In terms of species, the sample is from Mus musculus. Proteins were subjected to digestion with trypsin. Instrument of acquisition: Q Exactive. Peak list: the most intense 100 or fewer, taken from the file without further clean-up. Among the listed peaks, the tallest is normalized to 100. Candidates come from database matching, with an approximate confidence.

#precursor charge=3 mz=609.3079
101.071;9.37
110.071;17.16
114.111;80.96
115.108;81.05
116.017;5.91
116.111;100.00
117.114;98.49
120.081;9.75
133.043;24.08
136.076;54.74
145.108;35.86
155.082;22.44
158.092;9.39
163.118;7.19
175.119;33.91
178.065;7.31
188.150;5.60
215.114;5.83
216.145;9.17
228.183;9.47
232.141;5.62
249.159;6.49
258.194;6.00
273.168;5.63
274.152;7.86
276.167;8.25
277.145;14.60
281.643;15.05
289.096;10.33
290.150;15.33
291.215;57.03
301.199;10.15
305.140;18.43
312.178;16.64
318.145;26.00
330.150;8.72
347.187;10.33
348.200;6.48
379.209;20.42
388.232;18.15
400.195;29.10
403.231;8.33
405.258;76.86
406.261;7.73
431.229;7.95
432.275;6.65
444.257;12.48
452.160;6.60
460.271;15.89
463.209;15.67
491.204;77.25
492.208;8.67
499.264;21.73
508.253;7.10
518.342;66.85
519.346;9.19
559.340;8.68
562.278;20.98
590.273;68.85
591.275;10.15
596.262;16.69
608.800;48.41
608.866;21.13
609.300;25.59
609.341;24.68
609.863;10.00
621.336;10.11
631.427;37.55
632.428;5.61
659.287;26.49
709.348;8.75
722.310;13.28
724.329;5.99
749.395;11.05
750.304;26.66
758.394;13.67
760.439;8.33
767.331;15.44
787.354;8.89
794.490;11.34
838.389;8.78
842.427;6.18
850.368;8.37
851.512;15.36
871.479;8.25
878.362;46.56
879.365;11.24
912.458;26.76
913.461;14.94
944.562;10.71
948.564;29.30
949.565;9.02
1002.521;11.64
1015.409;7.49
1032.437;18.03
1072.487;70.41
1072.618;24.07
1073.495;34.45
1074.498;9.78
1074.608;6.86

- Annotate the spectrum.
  [(291.22, "y1"), (405.26, "y2"), (518.34, "y3"), (631.43, "y4"), (794.49, "y5"), (851.51, "y6"), (948.56, "y7"), (274.15, "b1"), (491.20, "b3"), (590.27, "b4"), (750.30, "b5"), (878.36, "b6"), (1032.44, "b8"), (388.23, "y2-NH3"), (1015.41, "b8-NH3"), (463.21, "a3"), (562.28, "a4"), (722.31, "a5"), (850.37, "a6"), (913.46, "p²⁺"), (155.08, "internal-PG"), (289.10, "internal-C[Carbamidomethyl]Q"), (318.15, "internal-PGY"), (431.23, "internal-PGYL"), (101.07, "imm Q"), (133.04, "imm C(cam)"), (136.08, "imm Y"), (145.11, "whole tag"), (114.11, "reporter ion"), (115.11, "reporter ion"), (116.11, "reporter ion"), (117.11, "reporter ion"), (406.26, "y2 isotope"), (492.21, "b3 isotope"), (519.35, "y3 isotope"), (591.28, "b4 isotope"), (632.43, "y4 isotope"), (879.37, "b6 isotope"), (949.57, "y7 isotope")]

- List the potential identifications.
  {"[iTRAQ4plex]-EGC[Carbamidomethyl]VC[Carbamidomethyl]QPGYLLNK[iTRAQ4plex]": "firm"}

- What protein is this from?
  Zonadhesin (Zan, O88799), residues 4781 to 4793 (shared; other genes: 1).

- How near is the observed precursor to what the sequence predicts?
  theoretical_mz=609.3108; error=-4.8 ppm.